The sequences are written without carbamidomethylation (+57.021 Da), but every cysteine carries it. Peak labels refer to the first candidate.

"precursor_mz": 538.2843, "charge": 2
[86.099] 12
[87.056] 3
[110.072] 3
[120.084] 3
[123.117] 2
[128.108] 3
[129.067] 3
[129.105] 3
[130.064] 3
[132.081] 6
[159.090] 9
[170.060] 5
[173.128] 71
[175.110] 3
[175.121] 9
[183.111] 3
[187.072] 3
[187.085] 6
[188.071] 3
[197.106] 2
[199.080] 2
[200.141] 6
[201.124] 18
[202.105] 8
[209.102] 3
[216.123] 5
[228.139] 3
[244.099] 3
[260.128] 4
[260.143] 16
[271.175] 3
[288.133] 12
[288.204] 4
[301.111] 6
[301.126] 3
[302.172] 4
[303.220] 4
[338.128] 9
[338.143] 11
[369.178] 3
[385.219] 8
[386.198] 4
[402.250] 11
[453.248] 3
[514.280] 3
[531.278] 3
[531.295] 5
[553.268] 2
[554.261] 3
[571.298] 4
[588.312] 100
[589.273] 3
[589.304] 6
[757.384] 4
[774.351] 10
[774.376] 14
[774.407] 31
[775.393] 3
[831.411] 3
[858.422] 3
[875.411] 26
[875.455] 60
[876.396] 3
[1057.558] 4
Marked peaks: 175.12 [y1 +R], 288.20 [y2 +I], 402.25 [y3 +N], 531.30 [y4 +E], 588.31 [y5 +G], 774.38 [y6 +W], 875.46 [y7 +T], 201.12 [b2 +SI], 302.17 [b3 +T], 271.18 [y2-NH3], 385.22 [y3-NH3], 514.28 [y4-NH3], 571.30 [y5-NH3], 757.38 [y6-NH3], 858.42 [y7-NH3], 183.11 [b2-H2O], 173.13 [a2], 187.07 [internal GE], 200.14 [internal NI-CO], 228.14 [internal NI], 244.10 [internal EN], 260.14 [internal TW-CO], 288.13 [internal TW], 301.11 [internal GEN], 86.10 [imm(L/I)], 87.06 [imm(N)], 159.09 [imm(W)]
ID: SITWGENIR (prob. 99%)
Modified residues: none; Monoisotopic mass: 1074.5458 Da; Mass error: +7.7 ppm; Intensity explained: 66%; Bond coverage: 7 of 8; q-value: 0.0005; Stretches of unproven order: S1-I2

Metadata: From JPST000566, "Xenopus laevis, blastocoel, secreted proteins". Organism: Xenopus laevis. Digestion: trypsin.